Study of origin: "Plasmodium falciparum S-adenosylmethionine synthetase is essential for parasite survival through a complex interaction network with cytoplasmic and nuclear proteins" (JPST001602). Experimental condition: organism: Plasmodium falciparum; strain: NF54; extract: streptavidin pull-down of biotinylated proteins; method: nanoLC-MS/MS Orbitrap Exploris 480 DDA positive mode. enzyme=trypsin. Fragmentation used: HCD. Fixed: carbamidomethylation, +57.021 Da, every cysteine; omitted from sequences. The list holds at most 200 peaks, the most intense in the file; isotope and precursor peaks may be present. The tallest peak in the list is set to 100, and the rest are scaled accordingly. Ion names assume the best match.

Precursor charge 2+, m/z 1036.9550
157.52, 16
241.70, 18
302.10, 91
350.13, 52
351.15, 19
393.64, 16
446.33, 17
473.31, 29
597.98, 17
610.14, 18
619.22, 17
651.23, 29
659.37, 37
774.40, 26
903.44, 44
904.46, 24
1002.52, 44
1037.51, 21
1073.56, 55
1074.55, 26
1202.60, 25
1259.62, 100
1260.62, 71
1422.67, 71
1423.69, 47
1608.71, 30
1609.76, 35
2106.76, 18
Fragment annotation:
473.31 y4
659.37 y6 +GE
774.40 y7 +D
903.44 y8 +E
1002.52 y9 +V
1073.56 y10 +A
1202.60 y11 +E
1259.62 y12 +G
1422.67 y13 +Y
302.10 b3 +DGE
651.23 b6 +YGE
350.13 int GEY
1260.62 y12 isotope
Top candidate: DGEYGEYGEAVEDGENVIK
Match probability: 99%
Modifications: none | Calculated monoisotopic mass: 2071.8858 Da | Intensity explained: 66% | Bond coverage: 10 of 18 | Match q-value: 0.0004 | Order taken from the database: D1-E3, Y4-E6, G14-E15, N16-K19